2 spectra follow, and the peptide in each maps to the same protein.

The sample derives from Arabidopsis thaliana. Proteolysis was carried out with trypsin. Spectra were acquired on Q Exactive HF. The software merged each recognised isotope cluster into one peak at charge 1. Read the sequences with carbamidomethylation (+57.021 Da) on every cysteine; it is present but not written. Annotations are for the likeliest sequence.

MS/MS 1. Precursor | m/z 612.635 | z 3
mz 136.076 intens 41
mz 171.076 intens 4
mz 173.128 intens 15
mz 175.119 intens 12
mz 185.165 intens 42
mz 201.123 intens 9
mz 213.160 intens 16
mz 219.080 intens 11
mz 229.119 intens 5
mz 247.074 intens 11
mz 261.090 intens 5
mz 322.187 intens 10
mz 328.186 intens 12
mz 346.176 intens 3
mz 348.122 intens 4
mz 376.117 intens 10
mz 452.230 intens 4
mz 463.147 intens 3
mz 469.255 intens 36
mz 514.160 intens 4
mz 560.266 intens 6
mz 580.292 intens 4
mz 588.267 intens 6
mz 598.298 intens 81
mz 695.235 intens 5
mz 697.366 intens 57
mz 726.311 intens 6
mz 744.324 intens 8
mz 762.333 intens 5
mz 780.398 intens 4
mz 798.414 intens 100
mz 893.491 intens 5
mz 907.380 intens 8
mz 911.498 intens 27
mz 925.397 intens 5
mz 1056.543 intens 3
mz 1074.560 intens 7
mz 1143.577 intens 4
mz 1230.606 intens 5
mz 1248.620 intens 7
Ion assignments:
175.119	y1+ +R
322.187	y2+ +F
469.255	y3+ +F
598.298	y4+ +E
697.366	y5+ +V
798.414	y6+ +T
911.498	y7+ +L
1074.560	y8+ +Y
1248.620	y10+ +SS
213.160	b2+ +LV
328.186	b3+ +D
588.267	b5+ +ME
762.333	b7+ +SS
925.397	b8+ +Y
452.230	y3-NH3+
580.292	y4-H2O+
780.398	y6-H2O+
893.491	y7-H2O+
1056.543	y8-H2O+
1143.577	y9-H2O+
1230.606	y10-H2O+
744.324	b7-H2O+
907.380	b8-H2O+
185.165	a2+
173.128	internal-TV-CO
201.123	internal-TV
219.080	internal-DM-CO
229.119	internal-VE
247.074	internal-DM
261.090	internal-ME
348.122	internal-MES
376.117	internal-DME
463.147	internal-DMES
136.076	imm(Y)
Shortlist:
  LVDMESSYLTVEFFR	0.99

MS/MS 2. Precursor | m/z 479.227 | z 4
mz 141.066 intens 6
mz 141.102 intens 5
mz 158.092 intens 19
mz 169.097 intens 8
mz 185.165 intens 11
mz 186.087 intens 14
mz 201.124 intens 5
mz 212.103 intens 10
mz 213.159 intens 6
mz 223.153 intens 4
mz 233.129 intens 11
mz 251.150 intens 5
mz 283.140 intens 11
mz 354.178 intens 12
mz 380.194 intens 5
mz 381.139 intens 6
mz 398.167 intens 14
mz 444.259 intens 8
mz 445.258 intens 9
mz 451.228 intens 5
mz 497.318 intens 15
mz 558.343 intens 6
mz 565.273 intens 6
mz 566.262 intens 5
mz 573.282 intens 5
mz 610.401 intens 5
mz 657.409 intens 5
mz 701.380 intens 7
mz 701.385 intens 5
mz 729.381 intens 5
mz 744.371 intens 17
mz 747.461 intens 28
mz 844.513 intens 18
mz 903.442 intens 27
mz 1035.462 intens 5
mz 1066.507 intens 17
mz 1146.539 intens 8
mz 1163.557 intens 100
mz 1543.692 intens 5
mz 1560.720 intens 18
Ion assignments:
701.385	y5+
903.442	y7+ +SD
1066.507	y8+ +Y
1163.557	y9+ +P
1560.720	y13+
186.087	b2+ +NA
283.140	b3+ +P
354.178	b4+ +A
451.228	b5+ +P
565.273	b6+ +N
1146.539	y9-NH3+
573.282	y9-H2O++
1543.692	y13-NH3+
158.092	a2+
141.102	internal-AP-CO
169.097	internal-AP
212.103	internal-PN
380.194	internal-PAPN
398.167	internal-PNAD
Shortlist:
  NAPAPNADPYSDNHFRK	0.99

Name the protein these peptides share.
Phragmoplastin DRP1C (DRP1C, Q8LF21).

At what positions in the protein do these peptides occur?
LVDMESSYLTVEFFR (480-494), NAPAPNADPYSDNHFRK (509-525).

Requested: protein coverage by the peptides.
That is 32 of 614 residues, so 5%.